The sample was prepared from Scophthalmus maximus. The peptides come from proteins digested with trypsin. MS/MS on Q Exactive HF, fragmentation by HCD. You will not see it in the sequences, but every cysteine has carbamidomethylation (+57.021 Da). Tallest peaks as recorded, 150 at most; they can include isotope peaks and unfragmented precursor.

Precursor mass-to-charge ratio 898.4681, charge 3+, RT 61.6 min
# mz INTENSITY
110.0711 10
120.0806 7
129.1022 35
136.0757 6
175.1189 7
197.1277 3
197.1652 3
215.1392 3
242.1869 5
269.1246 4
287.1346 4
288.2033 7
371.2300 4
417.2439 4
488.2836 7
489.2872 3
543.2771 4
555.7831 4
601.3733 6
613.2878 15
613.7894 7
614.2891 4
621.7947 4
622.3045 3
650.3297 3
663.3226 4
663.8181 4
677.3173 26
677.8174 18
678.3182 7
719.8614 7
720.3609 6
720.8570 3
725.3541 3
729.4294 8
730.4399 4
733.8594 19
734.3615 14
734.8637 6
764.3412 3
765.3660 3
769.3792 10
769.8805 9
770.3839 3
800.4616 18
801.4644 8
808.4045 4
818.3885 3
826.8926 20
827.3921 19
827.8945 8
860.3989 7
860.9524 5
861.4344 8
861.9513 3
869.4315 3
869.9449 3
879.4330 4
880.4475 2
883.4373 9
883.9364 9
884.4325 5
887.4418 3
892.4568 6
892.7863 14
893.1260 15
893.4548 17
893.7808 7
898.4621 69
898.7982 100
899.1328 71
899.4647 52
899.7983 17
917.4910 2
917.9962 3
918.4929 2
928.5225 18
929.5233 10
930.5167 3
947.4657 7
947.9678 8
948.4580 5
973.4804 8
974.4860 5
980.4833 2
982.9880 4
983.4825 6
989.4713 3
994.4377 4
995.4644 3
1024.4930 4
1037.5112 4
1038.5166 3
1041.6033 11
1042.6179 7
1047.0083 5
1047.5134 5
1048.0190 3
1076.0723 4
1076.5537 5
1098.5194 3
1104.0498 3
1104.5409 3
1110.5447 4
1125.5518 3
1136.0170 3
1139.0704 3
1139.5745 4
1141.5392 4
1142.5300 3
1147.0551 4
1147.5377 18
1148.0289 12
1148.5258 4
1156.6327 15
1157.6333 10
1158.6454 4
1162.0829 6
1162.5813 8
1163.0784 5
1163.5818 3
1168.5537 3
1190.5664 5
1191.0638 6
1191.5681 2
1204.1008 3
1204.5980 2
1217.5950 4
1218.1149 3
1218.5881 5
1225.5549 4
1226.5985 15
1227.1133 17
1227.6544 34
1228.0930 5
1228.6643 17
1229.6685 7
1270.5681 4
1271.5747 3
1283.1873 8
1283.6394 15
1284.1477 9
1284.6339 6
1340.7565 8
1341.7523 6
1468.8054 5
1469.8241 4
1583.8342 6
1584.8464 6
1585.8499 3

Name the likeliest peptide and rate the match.
KLEGDSTELHDQIADLQAQIAELR
Conf.: high
Alternatives: n/a

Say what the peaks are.
898.7982 (p+++ isotope), 899.1328 (p+++ 2nd isotope), 898.4621 (p+++), 899.4647 (p+++ 3rd isotope), 1227.6544 (y11), 677.3173 (b12++), 826.8926 (b15++), 827.3921 (b15++ isotope), 733.8594 (b13++), 677.8174 (b12++ isotope), 800.4616 (y7), 928.5225 (y8), 1228.6643 (y11 isotope), 893.4548 (p-NH3+++ 2nd isotope), 1156.6327 (y10), 893.1260 (p-NH3+++ isotope), 1226.5985 (y22++), 613.2878 (b11++), 892.7863 (p-NH3+++), 734.3615 (b13++ isotope), 1041.6033 (y9), 110.0711 (imm H), 769.3792 (b14++), 1157.6333 (y10 isotope), 929.5233 (y8 isotope), 883.9364 (b16++ isotope), 883.4373 (b16++), 769.8805 (b14++ isotope), 973.4804 (b9), 947.9678 (b17++ isotope), 729.4294 (y6), 1162.5813 (y21++ isotope), 827.8945 (b15++ 2nd isotope), 1340.7565 (y12), 801.4644 (y7 isotope), 1229.6685 (y11 2nd isotope), 613.7894 (b11++ isotope), 947.4657 (b17++), 678.3182 (b12++ 2nd isotope), 488.2836 (y4), 288.2033 (y2), 860.3989 (b8), 175.1189 (y1), 983.4825 (b18++ isotope), 1583.8342 (y14), 1162.0829 (y21++), 892.4568 (p-H2O+++), 1584.8464 (y14 isotope), 734.8637 (b13++ 2nd isotope), 601.3733 (y5), 1341.7523 (y12 isotope), 860.9524 (y15++), 974.4860 (b9 isotope), 1163.0784 (y21++ 2nd isotope), 1047.5134 (b19++ isotope), 1468.8054 (y13), 1047.0083 (b19++), 884.4325 (b16++ 2nd isotope), 242.1869 (b2), 543.2771 (b5), 1158.6454 (y10 2nd isotope), 417.2439 (y3), 1217.5950 (y22-H2O++), 1225.5549 (b11), 614.2891 (b11++ 2nd isotope), 1139.5745 (b21++ isotope), 555.7831 (b10++), 1076.0723 (y19++), 982.9880 (b18++), 1110.5447 (b10), 371.2300 (b3), 917.9962 (y16++ isotope), 770.3839 (b14++ 2nd isotope), 818.3885 (b15-NH3++), 1163.5818 (y21++ 3rd isotope), 725.3541 (b13-NH3++), 1585.8499 (y14 2nd isotope), 1139.0704 (b21++), 1048.0190 (b19++ 2nd isotope), 489.2872 (y4 isotope), 918.4929 (y16++ 2nd isotope), 917.4910 (y16++)

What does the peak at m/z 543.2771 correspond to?
That peak, m/z 543.2771, is b5: the first 5 residues (KLEGD), charge 1+.

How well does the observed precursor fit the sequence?
Error in ppm: +5.8 (calculated m/z 898.4629).

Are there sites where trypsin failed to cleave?
The sequence shows 1: after K1.

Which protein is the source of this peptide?
Myosin-9 (F2P81_010455, A0A6A4T2X5), residues 1383 to 1406 (shared; other genes: 5).